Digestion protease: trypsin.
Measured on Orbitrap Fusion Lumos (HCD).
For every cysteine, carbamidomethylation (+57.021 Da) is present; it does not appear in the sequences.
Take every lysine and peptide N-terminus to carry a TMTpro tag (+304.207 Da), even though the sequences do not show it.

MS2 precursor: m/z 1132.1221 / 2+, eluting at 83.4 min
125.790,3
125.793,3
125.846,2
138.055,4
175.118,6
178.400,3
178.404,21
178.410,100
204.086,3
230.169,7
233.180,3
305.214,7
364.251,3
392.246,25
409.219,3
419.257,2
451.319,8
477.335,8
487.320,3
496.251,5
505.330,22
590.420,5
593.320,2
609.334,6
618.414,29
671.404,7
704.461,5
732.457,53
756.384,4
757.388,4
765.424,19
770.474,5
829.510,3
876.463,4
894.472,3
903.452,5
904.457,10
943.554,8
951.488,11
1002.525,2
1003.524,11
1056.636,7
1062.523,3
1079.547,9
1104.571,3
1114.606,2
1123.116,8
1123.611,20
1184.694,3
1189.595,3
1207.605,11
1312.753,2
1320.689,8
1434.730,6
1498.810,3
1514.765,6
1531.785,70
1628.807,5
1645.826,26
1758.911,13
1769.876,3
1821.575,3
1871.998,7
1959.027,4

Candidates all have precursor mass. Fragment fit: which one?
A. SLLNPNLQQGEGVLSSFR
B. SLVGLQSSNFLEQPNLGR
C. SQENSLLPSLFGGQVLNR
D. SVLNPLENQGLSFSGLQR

A, which is SLLNPNLQQGEGVLSSFR. Matched fragment ions of the b and y series: 25 for A, 5 for B, 3 for C and 3 for D.

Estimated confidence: 0.99
Peaks accounted for:
mz,ion
175.12,y1
409.22,y3
496.25,y4
609.33,y5
765.42,y7
894.47,y8
951.49,y9
1079.55,y10
1207.61,y11
1320.69,y12
1434.73,y13
1531.79,y14
1645.83,y15
1758.91,y16
1872.00,y17
392.25,b1
505.33,b2
618.41,b3
732.46,b4
829.51,b5
943.55,b6
1056.64,b7
1184.69,b8
1312.75,b9
1498.81,b11
876.46,y8-H2O
1062.52,y10-NH3
1189.60,y11-H2O
1514.77,y14-NH3
757.39,y14-H2O++
1628.81,y15-NH3
487.32,b2-H2O
364.25,a1
477.34,a2
590.42,a3
704.46,a4
1123.12,prec-H2O++
1123.61,prec-NH3++
305.21,intact tag